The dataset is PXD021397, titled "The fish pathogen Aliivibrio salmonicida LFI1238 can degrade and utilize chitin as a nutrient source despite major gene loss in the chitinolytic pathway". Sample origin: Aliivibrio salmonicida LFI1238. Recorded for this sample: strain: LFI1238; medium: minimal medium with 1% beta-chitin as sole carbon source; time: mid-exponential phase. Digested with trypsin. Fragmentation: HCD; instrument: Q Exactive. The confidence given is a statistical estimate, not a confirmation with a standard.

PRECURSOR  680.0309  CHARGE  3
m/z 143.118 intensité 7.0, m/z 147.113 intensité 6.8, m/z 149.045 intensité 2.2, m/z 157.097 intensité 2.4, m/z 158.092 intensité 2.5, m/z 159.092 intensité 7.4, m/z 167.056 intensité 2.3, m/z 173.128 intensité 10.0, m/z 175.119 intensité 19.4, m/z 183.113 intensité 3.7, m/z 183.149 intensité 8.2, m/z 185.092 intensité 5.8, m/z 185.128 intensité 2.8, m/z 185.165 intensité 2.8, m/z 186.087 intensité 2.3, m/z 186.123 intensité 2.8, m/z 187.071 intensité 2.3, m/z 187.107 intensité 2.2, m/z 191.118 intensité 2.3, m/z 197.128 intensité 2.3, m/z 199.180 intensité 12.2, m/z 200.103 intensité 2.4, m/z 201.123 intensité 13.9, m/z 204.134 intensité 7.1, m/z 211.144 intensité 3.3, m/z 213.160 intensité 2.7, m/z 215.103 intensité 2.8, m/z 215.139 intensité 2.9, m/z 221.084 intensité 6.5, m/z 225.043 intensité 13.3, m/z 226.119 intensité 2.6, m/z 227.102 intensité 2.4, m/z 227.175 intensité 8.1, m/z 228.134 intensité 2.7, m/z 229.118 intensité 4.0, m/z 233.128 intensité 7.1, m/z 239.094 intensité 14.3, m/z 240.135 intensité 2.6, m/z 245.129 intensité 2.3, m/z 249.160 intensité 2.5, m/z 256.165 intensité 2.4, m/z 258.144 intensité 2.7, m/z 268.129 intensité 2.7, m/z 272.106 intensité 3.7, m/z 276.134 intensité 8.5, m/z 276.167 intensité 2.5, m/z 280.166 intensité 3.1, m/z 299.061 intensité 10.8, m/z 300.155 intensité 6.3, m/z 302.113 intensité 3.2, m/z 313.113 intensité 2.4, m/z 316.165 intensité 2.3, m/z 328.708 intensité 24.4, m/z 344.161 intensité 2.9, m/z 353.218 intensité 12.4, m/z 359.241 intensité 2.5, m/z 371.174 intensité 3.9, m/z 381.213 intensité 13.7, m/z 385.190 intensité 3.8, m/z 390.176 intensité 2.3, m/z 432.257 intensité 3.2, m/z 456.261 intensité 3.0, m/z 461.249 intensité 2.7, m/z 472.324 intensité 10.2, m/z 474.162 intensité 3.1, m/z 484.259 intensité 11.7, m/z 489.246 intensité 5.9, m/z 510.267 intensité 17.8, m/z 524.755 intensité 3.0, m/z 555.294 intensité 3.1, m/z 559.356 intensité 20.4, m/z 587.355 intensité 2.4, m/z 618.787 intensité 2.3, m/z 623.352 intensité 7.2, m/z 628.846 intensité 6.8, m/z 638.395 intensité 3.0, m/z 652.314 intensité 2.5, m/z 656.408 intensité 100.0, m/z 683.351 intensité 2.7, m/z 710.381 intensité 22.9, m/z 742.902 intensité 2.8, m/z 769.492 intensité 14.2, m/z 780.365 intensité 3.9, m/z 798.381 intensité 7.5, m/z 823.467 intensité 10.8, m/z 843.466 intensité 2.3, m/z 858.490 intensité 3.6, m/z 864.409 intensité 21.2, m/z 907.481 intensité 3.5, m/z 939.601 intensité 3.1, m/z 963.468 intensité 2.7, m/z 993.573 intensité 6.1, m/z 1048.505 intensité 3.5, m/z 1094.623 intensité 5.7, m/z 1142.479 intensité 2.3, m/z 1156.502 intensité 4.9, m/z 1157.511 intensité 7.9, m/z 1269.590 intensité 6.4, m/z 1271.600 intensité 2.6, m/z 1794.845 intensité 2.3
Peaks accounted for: 175.119 is y1, 359.241 is y3, 472.324 is y4, 559.356 is y5, 656.408 is y6, 328.708 is y6²⁺, 769.492 is y7, 939.601 is y9, 272.106 is b2, 385.190 is b3, 484.259 is b4, 555.294 is b5, 683.351 is b6, 798.381 is b7, 1156.502 is b10, 1269.590 is b11, 158.092 is y1-NH3, 638.395 is y6-H2O, 780.365 is b7-H2O, 456.261 is a4, 474.162 is internal-DWDG, 159.092 is imm W
Candidate: C[Pyro-carbamidomethyl]KIVAQDWDGIIPSLLAR (confidence 75%) / something else (confidence 25%)
Measured neutral mass: 2037.071 Da